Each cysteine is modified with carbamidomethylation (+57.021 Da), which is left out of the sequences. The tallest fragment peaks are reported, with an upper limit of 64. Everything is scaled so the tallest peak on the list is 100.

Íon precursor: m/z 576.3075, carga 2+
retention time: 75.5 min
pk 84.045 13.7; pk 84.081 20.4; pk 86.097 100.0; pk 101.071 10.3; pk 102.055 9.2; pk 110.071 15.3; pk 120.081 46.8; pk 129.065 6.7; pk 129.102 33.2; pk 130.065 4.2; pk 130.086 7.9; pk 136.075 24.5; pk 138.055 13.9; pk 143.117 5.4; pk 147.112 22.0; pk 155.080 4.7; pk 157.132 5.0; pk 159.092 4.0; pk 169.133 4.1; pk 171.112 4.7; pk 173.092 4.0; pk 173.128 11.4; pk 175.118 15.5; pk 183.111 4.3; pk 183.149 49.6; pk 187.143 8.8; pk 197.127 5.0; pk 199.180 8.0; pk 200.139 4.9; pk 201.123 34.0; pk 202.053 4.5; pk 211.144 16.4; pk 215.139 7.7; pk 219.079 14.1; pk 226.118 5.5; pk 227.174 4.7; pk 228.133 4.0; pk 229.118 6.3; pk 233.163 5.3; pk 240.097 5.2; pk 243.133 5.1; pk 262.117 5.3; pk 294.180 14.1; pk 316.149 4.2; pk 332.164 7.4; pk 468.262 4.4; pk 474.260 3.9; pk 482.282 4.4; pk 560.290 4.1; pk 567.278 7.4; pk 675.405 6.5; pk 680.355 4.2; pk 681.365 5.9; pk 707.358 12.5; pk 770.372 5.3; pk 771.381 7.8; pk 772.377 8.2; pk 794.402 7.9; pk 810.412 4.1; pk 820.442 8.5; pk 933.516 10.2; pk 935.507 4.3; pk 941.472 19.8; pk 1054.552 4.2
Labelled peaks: y1 +K at 147.112 | y2 +F at 294.180 | y5 +SAD at 567.278 | y6 +L at 680.355 | y7 +N at 794.402 | y8 +F at 941.472 | y9 +I at 1054.552 | b2 +PI at 211.144 | y1-H2O at 129.102 | y1-NH3 at 130.086 | a2 at 183.149 | internal LS-CO at 173.128 | internal LS-H2O at 183.111 | internal NL-CO at 200.139 | internal LS at 201.123 | internal NL at 228.133 | internal FN at 262.117 | imm(K-NH3) at 84.081 | imm(L/I) at 86.097 | imm(F) at 120.081
Rank 1: PIFNLSADFK
Confidence: fairly high, 90%
PTMs: none
Molecular formula: C55H82N12O15
Calculated monoisotopic mass: 1150.6023 Da
Bond coverage: 7 of 9
Probably co-isolated: AM(+15.99)LLFWQAR [z=2] - y1 at 175.118 | b2 at 219.079 | b3 at 332.164 | y4 at 560.290 | y5 at 707.358 | y6 at 820.442

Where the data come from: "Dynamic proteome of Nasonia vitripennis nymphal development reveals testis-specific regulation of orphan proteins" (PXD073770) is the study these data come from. The biological source of the sample is Nasonia vitripennis. enzyme=trypsin. Measured on Q Exactive HF.